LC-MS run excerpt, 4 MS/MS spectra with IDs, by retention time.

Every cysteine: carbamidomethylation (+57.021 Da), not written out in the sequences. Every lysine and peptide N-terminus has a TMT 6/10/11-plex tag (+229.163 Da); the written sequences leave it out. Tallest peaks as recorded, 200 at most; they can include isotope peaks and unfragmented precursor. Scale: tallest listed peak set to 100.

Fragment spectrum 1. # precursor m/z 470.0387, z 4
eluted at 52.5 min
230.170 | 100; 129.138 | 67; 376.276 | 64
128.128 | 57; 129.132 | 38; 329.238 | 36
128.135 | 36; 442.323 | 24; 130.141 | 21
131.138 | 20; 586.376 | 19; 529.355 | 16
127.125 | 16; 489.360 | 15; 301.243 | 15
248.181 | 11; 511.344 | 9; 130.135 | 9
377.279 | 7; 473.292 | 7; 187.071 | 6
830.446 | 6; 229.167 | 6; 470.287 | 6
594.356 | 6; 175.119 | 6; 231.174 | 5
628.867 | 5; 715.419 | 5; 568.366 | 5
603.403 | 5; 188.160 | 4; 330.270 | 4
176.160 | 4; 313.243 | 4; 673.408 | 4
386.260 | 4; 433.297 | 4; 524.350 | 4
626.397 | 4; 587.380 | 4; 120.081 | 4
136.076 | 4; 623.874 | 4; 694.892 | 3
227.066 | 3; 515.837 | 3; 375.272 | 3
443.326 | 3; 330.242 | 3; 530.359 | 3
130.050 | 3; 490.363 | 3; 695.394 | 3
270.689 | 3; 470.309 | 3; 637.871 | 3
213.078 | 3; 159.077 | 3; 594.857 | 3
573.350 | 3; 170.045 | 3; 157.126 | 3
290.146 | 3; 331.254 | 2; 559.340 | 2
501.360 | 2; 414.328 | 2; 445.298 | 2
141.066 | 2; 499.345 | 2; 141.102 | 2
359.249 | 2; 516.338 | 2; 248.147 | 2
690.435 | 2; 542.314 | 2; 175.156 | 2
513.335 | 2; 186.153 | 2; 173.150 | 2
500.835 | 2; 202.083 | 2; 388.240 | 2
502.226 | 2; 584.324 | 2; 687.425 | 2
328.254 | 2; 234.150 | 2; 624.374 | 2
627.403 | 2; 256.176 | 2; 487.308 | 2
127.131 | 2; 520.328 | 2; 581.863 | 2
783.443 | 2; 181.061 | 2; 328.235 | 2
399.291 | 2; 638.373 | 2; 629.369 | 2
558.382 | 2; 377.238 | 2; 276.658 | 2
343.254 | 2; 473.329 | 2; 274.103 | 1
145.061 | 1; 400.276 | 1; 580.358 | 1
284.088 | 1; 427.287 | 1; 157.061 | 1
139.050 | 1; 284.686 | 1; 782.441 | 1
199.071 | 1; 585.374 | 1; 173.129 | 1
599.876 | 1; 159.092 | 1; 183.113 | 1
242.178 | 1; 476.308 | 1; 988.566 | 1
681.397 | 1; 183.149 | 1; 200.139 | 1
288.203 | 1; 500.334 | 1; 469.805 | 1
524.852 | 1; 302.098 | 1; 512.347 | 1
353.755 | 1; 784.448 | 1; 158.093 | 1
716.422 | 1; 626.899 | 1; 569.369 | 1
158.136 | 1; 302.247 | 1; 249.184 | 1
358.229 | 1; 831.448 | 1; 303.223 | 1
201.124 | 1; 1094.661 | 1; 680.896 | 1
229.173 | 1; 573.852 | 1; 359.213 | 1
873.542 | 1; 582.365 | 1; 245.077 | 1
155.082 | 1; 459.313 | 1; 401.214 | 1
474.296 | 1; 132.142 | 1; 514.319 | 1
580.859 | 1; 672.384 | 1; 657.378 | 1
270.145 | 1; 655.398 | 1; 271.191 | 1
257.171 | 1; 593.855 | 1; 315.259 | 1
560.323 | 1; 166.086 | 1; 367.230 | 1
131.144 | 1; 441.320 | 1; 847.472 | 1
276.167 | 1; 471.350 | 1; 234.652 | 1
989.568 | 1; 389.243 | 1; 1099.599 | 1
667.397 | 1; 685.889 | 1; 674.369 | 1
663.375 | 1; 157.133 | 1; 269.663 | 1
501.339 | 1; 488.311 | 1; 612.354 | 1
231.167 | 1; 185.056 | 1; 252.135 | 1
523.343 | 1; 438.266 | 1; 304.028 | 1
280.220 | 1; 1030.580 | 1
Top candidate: VLSGEDKSNIK (almost certain)
Monoisotopic mass: 1876.1238 Da
Cleavages seen: 10 of 10
Ions assigned:
- reporter ion, 127.125
- reporter ion, 127.131
- reporter ion, 128.128
- reporter ion, 128.135
- reporter ion, 129.132
- reporter ion, 129.138
- reporter ion, 130.135
- reporter ion, 130.141
- reporter ion, 131.138
- reporter ion, 131.144
- reporter ion iso1, 132.142
- internal-SG, 145.061
- internal-GE-CO, 159.077
- internal-LS-CO, 173.129
- internal-LS-H2O, 183.113
- internal-GE, 187.071
- internal-LS, 201.124
- internal-SN, 202.083
- internal-ED-H2O, 227.066
- whole tag, 230.170
- whole tag iso1, 231.174
- internal-ED, 245.077
- internal-SGE, 274.103
- internal-GED-H2O, 284.088
- a1, 301.243
- internal-GED, 302.098
- a1 iso1, 302.247
- b1, 329.238
- b1 iso1, 330.242
- y1-NH3, 359.249
- y1, 376.276
- y1 iso1, 377.279
- a2, 414.328
- internal-KS-H2O, 427.287
- b2, 442.323
- b2 iso1, 443.326
- internal-KS, 445.298
- y2-H2O, 471.350
- internal-DK, 473.292
- internal-DK iso1, 474.296
- y2, 489.360
- y2 iso1, 490.363
- a3, 501.360
- b3-H2O, 511.344
- b3-H2O iso1, 512.347
- y5-NH3++, 515.837
- y5-NH3++ iso1, 516.338
- y5++, 524.350
- y5++ iso1, 524.852
- b3, 529.355
- b3 iso1, 530.359
- internal-DKS-H2O, 542.314
- a4, 558.382
- internal-KSN, 559.340
- internal-DKS, 560.323
- b4-H2O, 568.366
- b4-H2O iso1, 569.369
- y6-NH3++, 573.350
- y6-NH3++ iso1, 573.852
- y6++, 581.863
- y6++ iso1, 582.365
- b4, 586.376
- b4 iso1, 587.380
- b7++, 594.356
- b7++ iso1, 594.857
- y3, 603.403
- b8-H2O++, 628.867
- b8-H2O++ iso1, 629.369
- b8++, 637.871
- b8++ iso1, 638.373
- y4-NH3, 673.408
- internal-DKSN, 674.369
- b9-H2O++, 685.889
- a5, 687.425
- y4, 690.435
- b9++, 694.892
- b9++ iso1, 695.394
- b5, 715.419
- b5 iso1, 716.422
- b6, 830.446
- b6 iso1, 831.448

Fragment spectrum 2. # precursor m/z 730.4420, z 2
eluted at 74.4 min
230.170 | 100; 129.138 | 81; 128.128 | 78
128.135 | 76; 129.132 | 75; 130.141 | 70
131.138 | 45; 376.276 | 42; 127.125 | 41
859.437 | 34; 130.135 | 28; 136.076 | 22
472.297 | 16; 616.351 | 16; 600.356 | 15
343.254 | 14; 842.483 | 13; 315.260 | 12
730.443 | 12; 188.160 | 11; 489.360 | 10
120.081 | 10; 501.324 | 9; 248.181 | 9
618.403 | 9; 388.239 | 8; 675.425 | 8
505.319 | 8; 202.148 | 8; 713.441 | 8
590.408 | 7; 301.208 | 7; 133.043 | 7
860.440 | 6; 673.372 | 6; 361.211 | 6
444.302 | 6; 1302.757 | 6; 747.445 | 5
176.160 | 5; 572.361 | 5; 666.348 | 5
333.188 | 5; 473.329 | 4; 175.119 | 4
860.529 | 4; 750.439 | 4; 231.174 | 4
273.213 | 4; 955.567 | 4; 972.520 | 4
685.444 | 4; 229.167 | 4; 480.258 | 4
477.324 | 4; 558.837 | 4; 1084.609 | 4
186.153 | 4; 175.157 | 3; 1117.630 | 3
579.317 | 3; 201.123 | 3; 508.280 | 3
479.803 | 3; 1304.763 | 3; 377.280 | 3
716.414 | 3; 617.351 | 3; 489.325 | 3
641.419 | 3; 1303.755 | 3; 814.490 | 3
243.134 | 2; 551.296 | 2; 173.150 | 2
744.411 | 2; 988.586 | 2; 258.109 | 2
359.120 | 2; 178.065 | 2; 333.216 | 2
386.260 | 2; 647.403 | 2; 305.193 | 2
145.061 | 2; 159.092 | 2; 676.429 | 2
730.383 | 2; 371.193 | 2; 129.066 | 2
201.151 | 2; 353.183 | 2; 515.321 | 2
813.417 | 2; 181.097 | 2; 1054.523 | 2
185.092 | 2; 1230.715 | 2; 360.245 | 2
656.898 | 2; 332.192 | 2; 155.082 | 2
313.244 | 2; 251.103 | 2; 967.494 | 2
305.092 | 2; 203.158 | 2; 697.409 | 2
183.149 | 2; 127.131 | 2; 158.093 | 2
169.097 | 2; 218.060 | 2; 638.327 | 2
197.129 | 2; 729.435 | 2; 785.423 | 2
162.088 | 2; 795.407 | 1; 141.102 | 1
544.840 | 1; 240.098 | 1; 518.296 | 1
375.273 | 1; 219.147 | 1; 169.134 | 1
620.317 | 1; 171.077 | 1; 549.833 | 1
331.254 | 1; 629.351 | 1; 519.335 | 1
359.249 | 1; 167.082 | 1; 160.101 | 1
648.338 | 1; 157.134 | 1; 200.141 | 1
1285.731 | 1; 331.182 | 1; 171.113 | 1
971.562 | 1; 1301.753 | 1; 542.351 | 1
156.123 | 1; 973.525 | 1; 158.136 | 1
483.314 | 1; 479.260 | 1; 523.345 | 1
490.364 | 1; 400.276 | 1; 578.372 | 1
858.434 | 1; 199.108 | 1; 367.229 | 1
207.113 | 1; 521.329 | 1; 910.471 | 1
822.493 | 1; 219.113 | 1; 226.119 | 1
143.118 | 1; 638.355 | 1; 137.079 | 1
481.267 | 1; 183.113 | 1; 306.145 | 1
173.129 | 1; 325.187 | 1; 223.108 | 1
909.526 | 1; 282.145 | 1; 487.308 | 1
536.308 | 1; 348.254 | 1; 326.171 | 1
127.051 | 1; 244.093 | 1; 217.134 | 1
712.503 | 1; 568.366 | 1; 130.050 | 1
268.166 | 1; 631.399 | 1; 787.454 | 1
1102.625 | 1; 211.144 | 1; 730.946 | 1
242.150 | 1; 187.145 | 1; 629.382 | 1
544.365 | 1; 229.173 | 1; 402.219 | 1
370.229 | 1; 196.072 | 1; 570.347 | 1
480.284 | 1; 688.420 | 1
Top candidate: LEQLELEK (almost certain)
Monoisotopic mass: 1458.8699 Da
Cleavages seen: 7 of 7
Organism: Mus musculus
Ions assigned:
- reporter ion, 127.125
- reporter ion, 127.131
- reporter ion, 128.128
- reporter ion, 128.135
- reporter ion, 129.132
- reporter ion, 129.138
- reporter ion, 130.135
- reporter ion, 130.141
- reporter ion, 131.138
- whole tag, 230.170
- whole tag iso1, 231.174
- a1, 315.260
- b1, 343.254
- internal-EQL-H2O, 353.183
- y1-NH3, 359.249
- internal-EQL, 371.193
- y1, 376.276
- y1 iso1, 377.280
- a2, 444.302
- b2, 472.297
- y2-H2O, 487.308
- y2, 505.319
- a3, 572.361
- b3, 600.356
- y3, 618.403
- a4, 685.444
- b4, 713.441
- y4-H2O, 729.435
- parent++, 730.443
- parent++ iso1, 730.946
- y4, 747.445
- a5, 814.490
- b5, 842.483
- y5, 860.529
- b6, 955.567
- y6-NH3, 971.562
- y6, 988.586
- b7, 1084.609
- y7, 1117.630

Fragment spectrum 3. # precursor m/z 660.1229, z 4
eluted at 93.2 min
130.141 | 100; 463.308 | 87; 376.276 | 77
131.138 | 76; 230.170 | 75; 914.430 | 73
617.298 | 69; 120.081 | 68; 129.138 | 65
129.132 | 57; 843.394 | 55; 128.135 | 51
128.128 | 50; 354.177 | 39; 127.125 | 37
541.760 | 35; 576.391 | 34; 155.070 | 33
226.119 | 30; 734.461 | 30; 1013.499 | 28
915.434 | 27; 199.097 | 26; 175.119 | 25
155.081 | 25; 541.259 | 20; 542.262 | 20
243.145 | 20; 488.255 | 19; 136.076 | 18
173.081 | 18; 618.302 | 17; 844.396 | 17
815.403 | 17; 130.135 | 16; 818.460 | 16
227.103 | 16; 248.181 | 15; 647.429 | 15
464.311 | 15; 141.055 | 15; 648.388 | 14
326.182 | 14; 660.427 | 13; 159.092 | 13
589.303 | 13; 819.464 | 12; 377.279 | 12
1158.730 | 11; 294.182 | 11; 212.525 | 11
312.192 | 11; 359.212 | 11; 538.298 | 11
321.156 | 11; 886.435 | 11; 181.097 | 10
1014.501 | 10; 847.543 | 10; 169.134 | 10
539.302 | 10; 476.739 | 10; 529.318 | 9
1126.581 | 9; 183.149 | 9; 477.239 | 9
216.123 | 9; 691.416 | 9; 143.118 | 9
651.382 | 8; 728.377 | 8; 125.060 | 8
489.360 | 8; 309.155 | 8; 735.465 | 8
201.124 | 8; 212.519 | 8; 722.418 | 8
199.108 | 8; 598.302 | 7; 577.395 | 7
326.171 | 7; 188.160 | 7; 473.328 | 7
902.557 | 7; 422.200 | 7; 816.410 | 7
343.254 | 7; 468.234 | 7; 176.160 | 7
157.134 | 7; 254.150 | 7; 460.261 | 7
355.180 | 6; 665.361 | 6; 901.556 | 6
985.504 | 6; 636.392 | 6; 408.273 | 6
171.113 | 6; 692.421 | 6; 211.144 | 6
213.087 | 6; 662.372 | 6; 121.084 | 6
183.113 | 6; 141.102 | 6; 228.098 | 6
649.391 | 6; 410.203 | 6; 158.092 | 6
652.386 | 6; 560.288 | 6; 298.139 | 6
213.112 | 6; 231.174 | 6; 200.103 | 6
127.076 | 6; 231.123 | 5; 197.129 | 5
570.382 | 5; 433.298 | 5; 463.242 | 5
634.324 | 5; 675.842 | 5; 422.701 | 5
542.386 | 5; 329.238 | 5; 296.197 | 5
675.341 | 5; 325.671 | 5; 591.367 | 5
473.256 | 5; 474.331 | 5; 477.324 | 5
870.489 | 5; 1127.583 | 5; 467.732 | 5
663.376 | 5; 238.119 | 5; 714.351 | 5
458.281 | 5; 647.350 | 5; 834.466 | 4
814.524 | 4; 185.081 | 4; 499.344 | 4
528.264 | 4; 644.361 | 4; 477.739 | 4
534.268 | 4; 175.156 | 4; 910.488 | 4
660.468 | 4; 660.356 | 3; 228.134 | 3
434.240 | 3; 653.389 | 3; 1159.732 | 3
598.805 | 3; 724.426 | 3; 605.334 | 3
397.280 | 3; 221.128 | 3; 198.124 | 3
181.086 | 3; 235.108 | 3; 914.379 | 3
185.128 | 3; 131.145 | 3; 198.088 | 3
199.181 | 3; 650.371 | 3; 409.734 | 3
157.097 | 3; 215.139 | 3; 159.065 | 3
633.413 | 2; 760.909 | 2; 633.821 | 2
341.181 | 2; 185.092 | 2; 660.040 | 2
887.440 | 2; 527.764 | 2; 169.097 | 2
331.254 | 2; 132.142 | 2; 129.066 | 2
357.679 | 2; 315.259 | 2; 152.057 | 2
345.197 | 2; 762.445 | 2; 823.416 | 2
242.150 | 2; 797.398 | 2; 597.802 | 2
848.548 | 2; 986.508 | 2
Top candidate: EEEPEAVLPGAQPTLISAISK (almost certain)
Monoisotopic mass: 2636.4678 Da
Cleavages seen: 15 of 20
Organism: Mus musculus
Ions assigned:
- reporter ion, 127.125
- reporter ion, 128.128
- reporter ion, 128.135
- reporter ion, 129.132
- reporter ion, 129.138
- reporter ion, 130.135
- reporter ion, 130.141
- reporter ion, 131.138
- reporter ion, 131.145
- reporter ion iso1, 132.142
- internal-PGA, 226.119
- whole tag, 230.170
- whole tag iso1, 231.174
- internal-PTL-H2O, 294.182
- internal-PEA, 298.139
- internal-PTL, 312.192
- internal-PGAQ, 354.177
- internal-PGAQ iso1, 355.180
- b1, 359.212
- y1, 376.276
- y1 iso1, 377.279
- a2, 460.261
- y2, 463.308
- y2 iso1, 464.311
- b2, 488.255
- y3, 576.391
- y3 iso1, 577.395
- a3, 589.303
- b3, 617.298
- b3 iso1, 618.302
- y4, 647.429
- b4, 714.351
- y5, 734.461
- y5 iso1, 735.465
- b5, 843.394
- b5 iso1, 844.396
- y6, 847.543
- y6 iso1, 848.548
- a6, 886.435
- a6 iso1, 887.440
- b6, 914.430
- b6 iso1, 915.434
- a7, 985.504
- a7 iso1, 986.508
- b7, 1013.499
- b7 iso1, 1014.501
- b8, 1126.581
- b8 iso1, 1127.583
- y9, 1158.730
- y9 iso1, 1159.732
Looks chimeric with: DQSPASHEIATNLGDFAISLYR, charge 4, m/z 659.34; its peaks: y1 175.119, b2 473.256, y4 538.298, b3 560.288, y5 651.382, y6 722.418, b5 728.377, b6 815.403

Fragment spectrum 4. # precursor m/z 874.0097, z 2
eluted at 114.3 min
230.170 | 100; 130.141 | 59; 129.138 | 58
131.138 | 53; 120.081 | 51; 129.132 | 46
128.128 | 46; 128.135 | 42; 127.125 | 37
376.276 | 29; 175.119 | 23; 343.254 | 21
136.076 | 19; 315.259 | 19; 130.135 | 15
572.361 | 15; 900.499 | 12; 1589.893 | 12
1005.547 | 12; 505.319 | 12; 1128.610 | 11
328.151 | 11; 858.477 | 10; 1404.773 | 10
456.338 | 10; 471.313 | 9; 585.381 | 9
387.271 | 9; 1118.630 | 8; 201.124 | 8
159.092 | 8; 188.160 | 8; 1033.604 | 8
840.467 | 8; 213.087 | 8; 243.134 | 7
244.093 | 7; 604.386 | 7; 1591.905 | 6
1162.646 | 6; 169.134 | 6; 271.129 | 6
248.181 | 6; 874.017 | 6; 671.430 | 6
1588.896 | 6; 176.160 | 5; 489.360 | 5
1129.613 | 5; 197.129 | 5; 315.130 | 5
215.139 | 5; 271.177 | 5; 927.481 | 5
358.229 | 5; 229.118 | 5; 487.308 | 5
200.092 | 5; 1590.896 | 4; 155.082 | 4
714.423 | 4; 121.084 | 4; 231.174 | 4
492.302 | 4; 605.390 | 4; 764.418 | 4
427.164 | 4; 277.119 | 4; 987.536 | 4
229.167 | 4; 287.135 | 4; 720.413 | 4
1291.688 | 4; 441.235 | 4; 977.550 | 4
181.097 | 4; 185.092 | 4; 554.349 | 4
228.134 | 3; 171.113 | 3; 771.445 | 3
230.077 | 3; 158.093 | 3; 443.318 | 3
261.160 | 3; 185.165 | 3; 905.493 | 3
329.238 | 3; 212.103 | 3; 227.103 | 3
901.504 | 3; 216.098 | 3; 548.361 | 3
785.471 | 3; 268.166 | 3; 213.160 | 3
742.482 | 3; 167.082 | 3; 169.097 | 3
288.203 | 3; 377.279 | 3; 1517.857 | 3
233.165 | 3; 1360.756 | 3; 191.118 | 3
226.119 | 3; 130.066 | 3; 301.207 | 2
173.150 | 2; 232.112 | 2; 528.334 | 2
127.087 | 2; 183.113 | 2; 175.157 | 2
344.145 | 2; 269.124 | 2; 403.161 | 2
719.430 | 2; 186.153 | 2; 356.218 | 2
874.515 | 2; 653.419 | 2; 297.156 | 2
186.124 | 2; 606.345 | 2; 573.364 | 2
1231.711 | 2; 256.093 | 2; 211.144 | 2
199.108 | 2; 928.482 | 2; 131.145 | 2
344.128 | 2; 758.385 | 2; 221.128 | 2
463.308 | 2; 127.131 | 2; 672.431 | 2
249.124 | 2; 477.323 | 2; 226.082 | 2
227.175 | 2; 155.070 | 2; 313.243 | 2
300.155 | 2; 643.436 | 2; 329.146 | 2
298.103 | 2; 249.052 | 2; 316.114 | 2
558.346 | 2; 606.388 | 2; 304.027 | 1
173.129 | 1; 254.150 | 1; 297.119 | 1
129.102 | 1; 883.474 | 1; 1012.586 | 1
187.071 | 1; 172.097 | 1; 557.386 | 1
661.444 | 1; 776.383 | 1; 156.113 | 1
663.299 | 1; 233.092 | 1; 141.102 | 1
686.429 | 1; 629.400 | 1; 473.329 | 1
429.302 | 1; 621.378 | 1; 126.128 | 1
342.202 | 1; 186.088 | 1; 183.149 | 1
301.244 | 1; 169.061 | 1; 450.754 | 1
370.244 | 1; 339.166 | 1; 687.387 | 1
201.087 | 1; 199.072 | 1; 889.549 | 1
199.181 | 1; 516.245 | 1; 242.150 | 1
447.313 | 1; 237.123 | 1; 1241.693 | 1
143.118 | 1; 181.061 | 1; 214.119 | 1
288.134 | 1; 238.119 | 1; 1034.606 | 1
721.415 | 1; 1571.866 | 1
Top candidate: ILEEGSFLLEVLR (almost certain)
Monoisotopic mass: 1746.0130 Da
Cleavages seen: 12 of 12
Organism: Mus musculus
Ions assigned:
- F immonium, 120.081
- F immonium iso1, 121.084
- reporter ion, 126.128
- reporter ion, 127.125
- reporter ion, 127.131
- reporter ion, 128.128
- reporter ion, 128.135
- reporter ion, 129.132
- reporter ion, 129.138
- reporter ion, 130.135
- reporter ion, 130.141
- reporter ion, 131.138
- reporter ion, 131.145
- y1-NH3, 158.093
- y1, 175.119
- whole tag, 230.170
- whole tag iso1, 231.174
- y2-NH3, 271.177
- y2, 288.203
- internal-EEG-H2O, 298.103
- a1, 315.259
- internal-EEG, 316.114
- internal-LEV, 342.202
- b1, 343.254
- internal-LLE, 356.218
- y3-NH3, 370.244
- y3, 387.271
- b2, 456.338
- a3, 557.386
- b3, 585.381
- y5, 629.400
- a4, 686.429
- b4, 714.423
- y6, 742.482
- b5, 771.445
- b6-H2O, 840.467
- b6, 858.477
- parent++, 874.017
- parent++ iso1, 874.515
- y7, 889.549
- a7, 977.550
- b7-H2O, 987.536
- b7, 1005.547
- y9, 1033.604
- y9 iso1, 1034.606
- b8, 1118.630
- y10, 1162.646
- b9, 1231.711
- y11, 1291.688
- b10, 1360.756
- y12, 1404.773

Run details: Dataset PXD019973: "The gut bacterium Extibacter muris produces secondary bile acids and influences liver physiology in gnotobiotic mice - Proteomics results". The biological source of the sample is Mus musculus. Experimental condition: material: liver. Proteolysis: trypsin. The mass spectrometer was Q Exactive HF.